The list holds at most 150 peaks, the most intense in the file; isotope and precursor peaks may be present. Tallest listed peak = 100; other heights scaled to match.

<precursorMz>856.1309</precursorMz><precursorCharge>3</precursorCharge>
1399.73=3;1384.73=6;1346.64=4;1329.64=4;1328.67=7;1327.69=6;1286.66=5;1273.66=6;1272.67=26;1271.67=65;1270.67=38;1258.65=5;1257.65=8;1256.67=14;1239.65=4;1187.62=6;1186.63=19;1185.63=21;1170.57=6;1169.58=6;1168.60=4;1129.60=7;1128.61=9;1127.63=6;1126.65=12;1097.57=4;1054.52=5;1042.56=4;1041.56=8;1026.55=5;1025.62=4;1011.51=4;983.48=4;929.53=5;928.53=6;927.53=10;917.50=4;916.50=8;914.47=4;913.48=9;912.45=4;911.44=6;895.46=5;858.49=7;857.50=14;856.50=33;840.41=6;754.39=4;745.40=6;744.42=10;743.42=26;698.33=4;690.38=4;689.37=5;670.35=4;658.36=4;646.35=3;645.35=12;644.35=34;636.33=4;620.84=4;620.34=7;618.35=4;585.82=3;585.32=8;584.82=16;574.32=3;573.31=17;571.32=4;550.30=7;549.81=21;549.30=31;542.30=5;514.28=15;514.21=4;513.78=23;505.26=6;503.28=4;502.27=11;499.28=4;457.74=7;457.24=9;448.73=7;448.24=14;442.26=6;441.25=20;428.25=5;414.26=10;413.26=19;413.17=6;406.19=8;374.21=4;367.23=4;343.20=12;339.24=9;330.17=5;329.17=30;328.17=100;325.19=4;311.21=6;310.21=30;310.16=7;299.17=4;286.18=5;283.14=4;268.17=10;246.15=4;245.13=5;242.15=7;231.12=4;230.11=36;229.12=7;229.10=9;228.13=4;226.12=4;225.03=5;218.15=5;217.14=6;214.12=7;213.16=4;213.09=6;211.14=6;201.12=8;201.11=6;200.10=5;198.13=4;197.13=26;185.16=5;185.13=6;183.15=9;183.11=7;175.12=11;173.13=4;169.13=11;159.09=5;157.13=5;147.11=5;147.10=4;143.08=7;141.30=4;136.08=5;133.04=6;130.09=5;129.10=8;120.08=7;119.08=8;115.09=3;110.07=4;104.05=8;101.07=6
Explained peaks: 175.12 y1; 246.15 y2; 374.21 y3; 502.27 y4; 573.31 y5; 644.35 y6; 743.42 y7; 927.53 y9; 1128.61 y11; 1185.63 y12; 1256.67 y13; 1327.69 y14; 230.11 b2; 343.20 b3; 542.30 b5; 670.35 b6; 913.48 b9; 1026.55 b10; 1239.65 b13; 1168.60 y12-NH3; 213.09 b2-NH3; 325.19 b3-H2O; 895.46 b9-H2O; 200.10 AAG internal; 214.12 AAA internal; 242.15 VAA internal; 268.17 TAL-H2O internal; 286.18 TAL internal; 299.17 NAL internal; 101.07 imm Q; 231.12 b2 isotope; 574.32 y5 isotope; 645.35 y6 isotope; 646.35 y6 2nd isotope; 744.42 y7 isotope; 928.53 y9 isotope; 929.53 y9 2nd isotope; 1186.63 y12 isotope
Candidate: TQLQAQATALAAAAAGSNALVAAQQAR, very strong, 99%
Modified residues: none; Formula: C107H184N36O37; Calculated mass: 2565.3623 Da; Share of listed intensity explained: 26%; Backbone bonds with an ion: 18 of 26; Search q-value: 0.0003; Neutral mass: 2565.371 Da; Specificity: one end was not made by the enzyme

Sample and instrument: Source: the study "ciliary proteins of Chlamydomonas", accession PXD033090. Organism of origin: Chlamydomonas reinhardtii. The study asks how different transition zone proteins control the protein composition of cilia in Chlamydomonas reinhardtii. Cilia were isolated from wild type and three transition zone mutants (tctn1, cep290, nphp4) and profiled by label-free proteomics. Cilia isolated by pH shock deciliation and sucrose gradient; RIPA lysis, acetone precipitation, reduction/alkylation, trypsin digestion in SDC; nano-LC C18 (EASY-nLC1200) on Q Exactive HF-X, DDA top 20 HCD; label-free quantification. Experimental condition: strain: 21gr (CC-1690, mt+); genotype: wild type; material: cilia. Cleavage enzyme: trypsin. Fragmentation mode: HCD.